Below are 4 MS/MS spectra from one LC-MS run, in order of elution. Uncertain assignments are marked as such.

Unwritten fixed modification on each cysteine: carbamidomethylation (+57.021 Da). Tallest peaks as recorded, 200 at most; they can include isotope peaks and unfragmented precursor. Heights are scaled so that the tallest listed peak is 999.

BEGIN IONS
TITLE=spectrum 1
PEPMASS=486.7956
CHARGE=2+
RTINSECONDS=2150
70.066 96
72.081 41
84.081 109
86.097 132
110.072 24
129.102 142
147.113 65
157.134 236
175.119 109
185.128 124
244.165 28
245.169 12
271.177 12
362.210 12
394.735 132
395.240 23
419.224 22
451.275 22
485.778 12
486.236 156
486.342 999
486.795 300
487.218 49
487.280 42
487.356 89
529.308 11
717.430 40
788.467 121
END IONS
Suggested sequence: ALAGIKGNTK
Confidence: high, 98%
Alternative assignments: n/a
Identified fragments:
* 84.081 = immonium K-NH3
* 86.097 = immonium L/I
* 129.102 = y1-H2O
* 147.113 = y1
* 157.134 = a2
* 185.128 = b2
* 362.210 = y3
* 394.735 = y8 2+
* 395.240 = y8 2+ isotope
* 419.224 = y4
* 451.275 = y9 2+
* 486.795 = parent 2+
* 529.308 = y5-H2O
* 717.430 = y7
* 788.467 = y8

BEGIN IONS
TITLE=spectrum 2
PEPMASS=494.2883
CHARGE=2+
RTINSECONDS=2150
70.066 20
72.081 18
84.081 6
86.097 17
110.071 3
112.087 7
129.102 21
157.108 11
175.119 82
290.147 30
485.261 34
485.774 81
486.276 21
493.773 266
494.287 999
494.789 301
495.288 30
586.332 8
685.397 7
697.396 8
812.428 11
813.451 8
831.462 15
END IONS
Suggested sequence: RASISAVQR
Confidence: fairly high, 85%
Alternative assignments: none of these [very low, 15%]
Identified fragments:
* 72.081 = immonium V
* 86.097 = immonium L/I
* 112.087 = immonium R-NH3
* 157.108 = y1-H2O
* 175.119 = y1
* 485.774 = parent-NH3 2+
* 486.276 = parent-NH3 2+ isotope
* 494.287 = parent 2+
* 494.789 = parent 2+ isotope
* 495.288 = parent 2+ 2nd isotope
* 586.332 = b6
* 685.397 = b7
* 813.451 = b8
* 831.462 = y8

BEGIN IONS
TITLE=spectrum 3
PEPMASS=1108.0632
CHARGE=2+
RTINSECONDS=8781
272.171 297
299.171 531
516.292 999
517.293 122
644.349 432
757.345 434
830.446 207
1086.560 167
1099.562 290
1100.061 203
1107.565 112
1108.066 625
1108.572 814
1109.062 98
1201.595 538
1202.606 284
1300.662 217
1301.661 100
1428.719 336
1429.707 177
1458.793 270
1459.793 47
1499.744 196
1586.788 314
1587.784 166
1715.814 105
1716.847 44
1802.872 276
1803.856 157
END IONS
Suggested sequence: no reliable match

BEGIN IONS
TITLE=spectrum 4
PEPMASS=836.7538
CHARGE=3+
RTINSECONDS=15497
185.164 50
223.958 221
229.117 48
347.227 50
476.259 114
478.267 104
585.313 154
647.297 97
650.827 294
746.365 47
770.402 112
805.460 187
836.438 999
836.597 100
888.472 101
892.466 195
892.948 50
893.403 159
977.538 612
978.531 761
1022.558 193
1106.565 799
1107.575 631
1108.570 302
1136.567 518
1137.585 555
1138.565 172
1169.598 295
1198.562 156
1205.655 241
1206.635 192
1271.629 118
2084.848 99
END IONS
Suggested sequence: unknown

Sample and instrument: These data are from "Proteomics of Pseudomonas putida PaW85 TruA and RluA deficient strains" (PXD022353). Taxonomy: Pseudomonas putida KT2440. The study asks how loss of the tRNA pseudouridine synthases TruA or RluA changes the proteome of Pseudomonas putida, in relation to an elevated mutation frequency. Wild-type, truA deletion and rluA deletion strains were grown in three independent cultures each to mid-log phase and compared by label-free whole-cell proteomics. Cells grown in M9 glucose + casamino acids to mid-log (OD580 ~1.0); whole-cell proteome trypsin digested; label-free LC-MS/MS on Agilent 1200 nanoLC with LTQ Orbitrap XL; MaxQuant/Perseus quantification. Digested with trypsin. What were the spectra measured on? LTQ Orbitrap XL.